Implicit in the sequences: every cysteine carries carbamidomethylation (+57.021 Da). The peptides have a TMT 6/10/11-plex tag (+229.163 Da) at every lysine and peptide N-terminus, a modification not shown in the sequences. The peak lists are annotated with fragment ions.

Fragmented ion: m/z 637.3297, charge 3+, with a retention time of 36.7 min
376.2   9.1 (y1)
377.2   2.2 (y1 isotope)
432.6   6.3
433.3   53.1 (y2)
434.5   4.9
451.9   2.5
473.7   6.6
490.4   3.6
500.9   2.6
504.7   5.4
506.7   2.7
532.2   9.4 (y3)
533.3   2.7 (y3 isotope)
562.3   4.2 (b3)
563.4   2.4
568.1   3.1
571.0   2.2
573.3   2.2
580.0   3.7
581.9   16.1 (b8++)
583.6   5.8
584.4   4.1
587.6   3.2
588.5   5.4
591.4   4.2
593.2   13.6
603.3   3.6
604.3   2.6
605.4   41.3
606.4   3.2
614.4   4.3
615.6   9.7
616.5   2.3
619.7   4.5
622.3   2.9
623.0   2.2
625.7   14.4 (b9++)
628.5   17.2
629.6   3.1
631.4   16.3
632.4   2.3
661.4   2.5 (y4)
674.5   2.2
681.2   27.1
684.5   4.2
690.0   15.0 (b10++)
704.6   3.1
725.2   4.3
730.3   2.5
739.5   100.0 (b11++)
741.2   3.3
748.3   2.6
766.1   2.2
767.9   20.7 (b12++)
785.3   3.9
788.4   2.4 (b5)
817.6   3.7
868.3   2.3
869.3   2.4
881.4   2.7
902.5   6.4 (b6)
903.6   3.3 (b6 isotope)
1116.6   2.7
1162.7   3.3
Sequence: GQM(ox)PENPYSEVGK - firm
PTMs: oxidation on M3
Mass error: +0.8 ppm
Backbone bonds with an ion: 8 of 12
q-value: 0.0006

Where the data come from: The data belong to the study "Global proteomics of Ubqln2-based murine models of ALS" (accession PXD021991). Organisms in this study: Homo sapiens and Mus musculus. Sample conditions: material: hippocampus; tmt channels: Ubqln2 knockout and wild type littermates mixed; method: TMT10-plex SPS-MS3, Orbitrap Fusion; fraction: 2. Protease for the digest: trypsin. Fragmented by CID. Fragment masses are of low resolution, good to about 0.5 m/z.